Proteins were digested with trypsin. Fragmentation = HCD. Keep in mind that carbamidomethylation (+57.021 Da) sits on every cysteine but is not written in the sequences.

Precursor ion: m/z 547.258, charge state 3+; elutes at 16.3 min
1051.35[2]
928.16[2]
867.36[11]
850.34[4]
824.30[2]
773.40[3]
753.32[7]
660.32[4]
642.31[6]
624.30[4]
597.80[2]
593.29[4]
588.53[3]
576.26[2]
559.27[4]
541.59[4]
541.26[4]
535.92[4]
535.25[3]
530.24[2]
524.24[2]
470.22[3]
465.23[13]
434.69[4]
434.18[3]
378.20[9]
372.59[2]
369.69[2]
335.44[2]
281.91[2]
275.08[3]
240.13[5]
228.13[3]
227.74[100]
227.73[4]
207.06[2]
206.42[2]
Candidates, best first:
  EKETATLNCQSSGSK (high)
Share of listed intensity explained: 37%
Bond coverage: 7 of 14
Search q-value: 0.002
Order taken from the database: E1-A5, S12-K15
Marked peaks: b2-H2O+ (240.13), y4+ (378.20), y8++ (434.18), y5+ (465.23), b4-H2O+ (470.22), b9++ (524.24), y10++ (541.26), prec-NH3+++ (541.59), b5+ (559.27), y6-NH3+ (576.26), y6+ (593.29), b6-H2O+ (642.31), b6+ (660.32), y7+ (753.32), b7+ (773.40), y8-NH3+ (850.34), y8+ (867.36)